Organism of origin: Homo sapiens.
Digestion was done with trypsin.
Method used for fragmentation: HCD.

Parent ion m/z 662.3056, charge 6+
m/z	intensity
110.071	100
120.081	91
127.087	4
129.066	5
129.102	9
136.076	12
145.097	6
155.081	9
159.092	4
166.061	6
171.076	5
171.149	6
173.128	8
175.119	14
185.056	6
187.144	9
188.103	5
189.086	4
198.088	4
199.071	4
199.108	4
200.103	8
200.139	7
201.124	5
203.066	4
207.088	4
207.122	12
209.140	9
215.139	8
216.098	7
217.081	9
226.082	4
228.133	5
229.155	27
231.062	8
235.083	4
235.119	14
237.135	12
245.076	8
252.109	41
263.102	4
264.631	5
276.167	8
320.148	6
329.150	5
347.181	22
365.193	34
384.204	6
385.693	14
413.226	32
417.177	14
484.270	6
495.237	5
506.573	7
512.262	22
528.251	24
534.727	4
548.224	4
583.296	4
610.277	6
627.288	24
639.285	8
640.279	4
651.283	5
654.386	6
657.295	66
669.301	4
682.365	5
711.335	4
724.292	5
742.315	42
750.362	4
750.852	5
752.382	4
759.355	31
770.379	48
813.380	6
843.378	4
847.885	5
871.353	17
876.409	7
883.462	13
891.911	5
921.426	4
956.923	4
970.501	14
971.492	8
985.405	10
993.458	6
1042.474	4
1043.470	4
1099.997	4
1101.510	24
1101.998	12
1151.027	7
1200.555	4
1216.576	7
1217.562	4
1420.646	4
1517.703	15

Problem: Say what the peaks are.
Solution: y1 = 175.119; y2 = 276.167; y3 = 413.226; y4 = 528.251; y4^2 = 264.631; y5 = 657.295; y5^2 = 329.150; y6 = 770.379; y6^2 = 385.693; y7 = 883.462; y8 = 970.501; y12 = 1420.646; y13 = 1517.703; y13^2 = 759.355; y13^3 = 506.573; y15^2 = 876.409; y17^2 = 993.458; y19^2 = 1101.510; y20^2 = 1151.027; y21^3 = 813.380; b2 = 252.109; b3 = 365.193; b4 = 512.262; b5 = 627.288; b6 = 742.315; b7 = 871.353; b8 = 985.405; y5-H2O = 639.285; y5-H2O^2 = 320.148; b2-NH3 = 235.083; b3-H2O = 347.181; b4-NH3 = 495.237; b9-H2O^2 = 534.727; a4 = 484.270; PG-CO internal = 127.087; PG internal = 155.081; SL-CO internal = 173.128; NT-CO internal = 188.103; SE-CO internal = 189.086; NT-H2O internal = 198.088; SE-H2O internal = 199.071; AQ internal = 200.103; NL-CO internal = 200.139; SL internal = 201.124; DD-CO internal = 203.066; PH-CO internal = 207.122; VH-CO internal = 209.140; NT internal = 216.098; SE internal = 217.081; NL internal = 228.133; DD internal = 231.062; PH internal = 235.119; VH internal = 237.135; DE internal = 245.076; FD internal = 263.102; FVH internal = 384.204; PGFN[Deamidated] internal = 417.177; PHPGFN[Deamidated] internal = 651.283; imm. H = 110.071; imm. F = 120.081

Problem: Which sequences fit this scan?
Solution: HNLFDDENTAQFVHVSESFPHPGFN[Deamidated]MSLLEN[Deamidated]HTR (probable)

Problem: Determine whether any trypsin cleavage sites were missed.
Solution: No.

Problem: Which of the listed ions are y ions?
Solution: y1, y2, y3, y4, y5, y6, y7, y8, y12, y13, y15, y17, y19, y20 and y21.